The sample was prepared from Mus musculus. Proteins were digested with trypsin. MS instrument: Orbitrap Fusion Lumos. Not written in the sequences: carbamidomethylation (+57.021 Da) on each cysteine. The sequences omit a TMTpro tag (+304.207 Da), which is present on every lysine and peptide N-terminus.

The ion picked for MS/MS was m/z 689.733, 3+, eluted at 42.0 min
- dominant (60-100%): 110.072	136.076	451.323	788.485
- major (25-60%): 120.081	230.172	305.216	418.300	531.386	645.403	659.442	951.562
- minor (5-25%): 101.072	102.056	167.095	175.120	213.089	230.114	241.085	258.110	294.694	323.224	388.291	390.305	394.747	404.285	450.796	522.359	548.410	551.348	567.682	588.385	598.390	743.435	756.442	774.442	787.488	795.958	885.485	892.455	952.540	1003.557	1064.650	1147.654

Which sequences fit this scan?
ILQEYITQEGHK - 99%

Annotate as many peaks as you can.
| m/z | ion |
|---|---|
| 451.323 | y1+ |
| 588.385 | y2+ |
| 294.694 | y2++ |
| 645.403 | y3+ |
| 774.442 | y4+ |
| 1003.557 | y6+ |
| 418.300 | b1+ |
| 531.386 | b2+ |
| 659.442 | b3+ |
| 788.485 | b4+ |
| 951.562 | b5+ |
| 1064.650 | b6+ |
| 756.442 | y4-H2O+ |
| 885.485 | y5-NH3+ |
| 1147.654 | b7-H2O+ |
| 390.305 | a1+ |
| 230.114 | internal TQ |
| 258.110 | internal QE |
| 101.072 | Q immonium |
| 102.056 | E immonium |
| 110.072 | H immonium |
| 136.076 | Y immonium |
| 305.216 | tag ion |

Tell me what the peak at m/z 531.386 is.
You are looking at b2+ at m/z 531.386, which corresponds to the first 2 residues (IL), charge 1+.

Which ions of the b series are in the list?
b1, b2, b3, b4, b5 and b6.